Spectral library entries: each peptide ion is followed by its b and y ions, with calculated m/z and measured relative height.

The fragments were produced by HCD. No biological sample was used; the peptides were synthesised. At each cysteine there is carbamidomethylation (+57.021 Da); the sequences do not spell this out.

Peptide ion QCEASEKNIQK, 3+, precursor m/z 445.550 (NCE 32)
[147.113,1000](y_1+) [275.171,305](y_2+) [315.700,120](y_5++) [380.222,101](y_6++) [388.255,142](y_3+) [423.738,856](y_7++) [459.256,690](y_8++) [502.298,632](y_4+)
[523.777,432](y_9++) [603.793,150](y_10++) [630.393,410](y_5+) [846.468,154](y_7+) [917.505,117](y_8+)

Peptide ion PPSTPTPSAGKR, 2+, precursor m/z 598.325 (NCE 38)
[175.119,501](y_1+) [195.113,176](b_2+) [282.145,136](b_3+) [308.182,104](y_6++) [358.706,29](y_7++) [360.235,29](y_3+) [383.193,143](b_4+) [407.233,98](y_8++)
[457.756,94](y_9++) [480.245,31](b_5+) [518.305,29](y_5+) [549.799,93](y_11++) [581.293,39](b_6+) [615.357,482](y_6+) [716.405,122](y_7+) [813.458,1000](y_8+)
[914.505,182](y_9+) [1001.537,364](y_10+) [1098.590,318](y_11+)

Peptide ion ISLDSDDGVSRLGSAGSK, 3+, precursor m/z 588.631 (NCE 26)
[147.113,9](y_1+) [201.123,211](b_2+) [234.145,6](y_2+) [291.166,10](y_3+) [314.207,2](b_3+) [362.203,6](y_4+) [429.234,25](b_4+) [431.741,10](y_9++)
[449.235,7](y_5+) [481.275,2](y_10++) [506.257,10](y_6+) [509.786,72](y_11++) [516.266,18](b_5+) [567.299,67](y_12++) [573.275,2](b_11++) [619.341,9](y_7+)
[624.813,60](y_13++) [668.329,283](y_14++) [725.842,557](y_15++) [782.384,880](y_16++) [825.900,1000](y_17++) [862.474,12](y_9+) [1018.564,17](y_11+) [1133.591,6](y_12+)

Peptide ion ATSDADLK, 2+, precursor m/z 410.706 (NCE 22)
[147.113,29](y_1+) [173.092,292](b_2+) [260.197,197](y_2+) [324.664,21](y_6++) [375.187,99](y_7++) [446.188,3](b_5+) [446.261,67](y_4+) [561.215,9](b_6+)
[561.288,93](y_5+) [648.320,1000](y_6+) [749.368,120](y_7+)